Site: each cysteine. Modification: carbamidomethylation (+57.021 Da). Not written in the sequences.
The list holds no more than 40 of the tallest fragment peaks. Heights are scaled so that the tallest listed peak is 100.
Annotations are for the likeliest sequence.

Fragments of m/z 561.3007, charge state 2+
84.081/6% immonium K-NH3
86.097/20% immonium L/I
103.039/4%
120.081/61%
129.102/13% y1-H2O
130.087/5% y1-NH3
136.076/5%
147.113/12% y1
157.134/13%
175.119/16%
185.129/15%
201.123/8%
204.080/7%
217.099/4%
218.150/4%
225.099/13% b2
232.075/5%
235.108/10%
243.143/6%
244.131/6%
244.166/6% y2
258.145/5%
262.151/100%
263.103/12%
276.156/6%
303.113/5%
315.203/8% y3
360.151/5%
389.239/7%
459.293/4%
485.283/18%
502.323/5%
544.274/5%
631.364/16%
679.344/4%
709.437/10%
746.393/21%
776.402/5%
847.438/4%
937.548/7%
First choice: SHIQVNQAPK - 70%; else TQFDQIIEK - 10%
More than one peptide fits the precursor and some of the fragments.
Measured neutral mass: 1120.587 Da

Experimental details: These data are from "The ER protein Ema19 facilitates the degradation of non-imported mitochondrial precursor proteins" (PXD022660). Organisms in this study: Chlamydomonas reinhardtii and Saccharomyces cerevisiae. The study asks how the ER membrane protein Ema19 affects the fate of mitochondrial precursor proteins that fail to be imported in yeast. Yeast grown in full glucose medium, glass-bead lysis, GFP-Trap pull-down, on-bead trypsin digest, C18 stage tips; 30 cm C18 column, 90 min gradient, Q Exactive HF, data-dependent top15 HCD. The sample: material: cell lysate; medium: full medium with 2% glucose; extract: GFP-Trap co-immunoprecipitation, on-bead tryptic digest. The proteins were cleaved with trypsin. The measurements were made on Q Exactive HF. Where isotope peaks gave a fragment's charge, it was converted to its singly charged m/z.